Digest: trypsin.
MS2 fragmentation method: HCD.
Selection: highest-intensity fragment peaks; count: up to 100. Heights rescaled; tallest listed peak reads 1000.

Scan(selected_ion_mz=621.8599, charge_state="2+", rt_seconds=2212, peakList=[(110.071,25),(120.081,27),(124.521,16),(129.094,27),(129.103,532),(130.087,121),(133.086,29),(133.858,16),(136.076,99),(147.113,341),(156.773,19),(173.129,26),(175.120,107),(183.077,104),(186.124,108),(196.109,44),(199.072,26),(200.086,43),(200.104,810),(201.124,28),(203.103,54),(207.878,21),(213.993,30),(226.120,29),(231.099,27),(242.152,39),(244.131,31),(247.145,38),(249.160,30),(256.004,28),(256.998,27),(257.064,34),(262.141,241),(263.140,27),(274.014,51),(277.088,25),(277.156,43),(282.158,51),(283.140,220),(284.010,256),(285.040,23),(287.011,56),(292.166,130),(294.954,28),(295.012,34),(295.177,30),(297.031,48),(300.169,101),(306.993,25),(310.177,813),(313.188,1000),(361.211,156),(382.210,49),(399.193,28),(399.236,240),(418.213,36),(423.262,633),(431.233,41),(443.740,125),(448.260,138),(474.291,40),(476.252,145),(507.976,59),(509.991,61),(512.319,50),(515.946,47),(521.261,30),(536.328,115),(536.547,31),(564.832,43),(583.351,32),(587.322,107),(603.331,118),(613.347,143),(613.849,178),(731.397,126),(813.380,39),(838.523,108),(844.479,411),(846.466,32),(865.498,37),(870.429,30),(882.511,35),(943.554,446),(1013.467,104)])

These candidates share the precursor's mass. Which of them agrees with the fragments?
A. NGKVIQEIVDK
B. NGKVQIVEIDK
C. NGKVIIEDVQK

Option A.

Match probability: 99%
Ions assigned:
* 147.113 = y1
* 262.141 = y2
* 361.211 = y3
* 474.291 = y4
* 603.331 = y5
* 731.397 = y6
* 844.479 = y7
* 943.554 = y8
* 536.328 = y9^2
* 564.832 = y10^2
* 300.169 = b3
* 399.236 = b4
* 512.319 = b5
* 882.511 = b8
* 129.103 = y1-18
* 130.087 = y1-17
* 244.131 = y2-18
* 282.158 = b3-18
* 283.140 = b3-17
* 382.210 = b4-17
* 613.347 = precursor-17^2
* 613.849 = precursor-17^2+i